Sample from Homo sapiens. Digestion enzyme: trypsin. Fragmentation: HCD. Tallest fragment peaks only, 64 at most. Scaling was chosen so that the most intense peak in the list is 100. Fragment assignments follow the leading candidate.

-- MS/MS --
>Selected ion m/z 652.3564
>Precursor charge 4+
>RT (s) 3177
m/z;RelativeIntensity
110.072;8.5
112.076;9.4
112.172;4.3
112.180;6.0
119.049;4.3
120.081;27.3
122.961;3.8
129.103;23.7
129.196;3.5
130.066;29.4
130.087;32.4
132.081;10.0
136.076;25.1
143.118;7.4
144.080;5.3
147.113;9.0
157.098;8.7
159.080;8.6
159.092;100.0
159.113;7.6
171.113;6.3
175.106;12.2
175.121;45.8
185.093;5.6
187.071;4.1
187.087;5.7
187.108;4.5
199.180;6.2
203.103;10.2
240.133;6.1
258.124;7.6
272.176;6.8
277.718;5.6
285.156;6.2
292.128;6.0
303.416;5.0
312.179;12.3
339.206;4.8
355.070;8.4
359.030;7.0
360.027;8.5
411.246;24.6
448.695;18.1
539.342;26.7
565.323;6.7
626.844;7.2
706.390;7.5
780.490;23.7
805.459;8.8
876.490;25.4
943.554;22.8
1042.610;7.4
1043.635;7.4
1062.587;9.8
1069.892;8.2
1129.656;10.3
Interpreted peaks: [(159.092, "immonium W"), (175.121, "y1"), (120.081, "immonium F"), (539.342, "y4"), (876.490, "b8"), (136.076, "immonium Y"), (411.246, "y3"), (780.490, "y6"), (943.554, "y7"), (312.179, "y2"), (175.106, "a2"), (1129.656, "y9"), (203.103, "b2"), (1062.587, "b9"), (805.459, "b7"), (110.072, "immonium H"), (159.113, "int(SV-CO)"), (258.124, "int(AW)"), (706.390, "b6"), (143.118, "int(VA-CO)"), (1042.610, "y8"), (565.323, "y9++"), (171.113, "int(VA)"), (285.156, "int(NGL)"), (292.128, "int(YQ)"), (185.093, "b2-H2O"), (187.108, "int(SV)")]
Proposed sequence: TTLSRFVAWMNGLSVYQIKVHR 99%
Mods: none | Theoretical neutral mass: 2605.3951 Da | Precursor mass error: +0.5 ppm | Matched intensity: 64% | Bond coverage: 13 of 21 | Organism: Homo sapiens | Observed mass: 2605.396 Da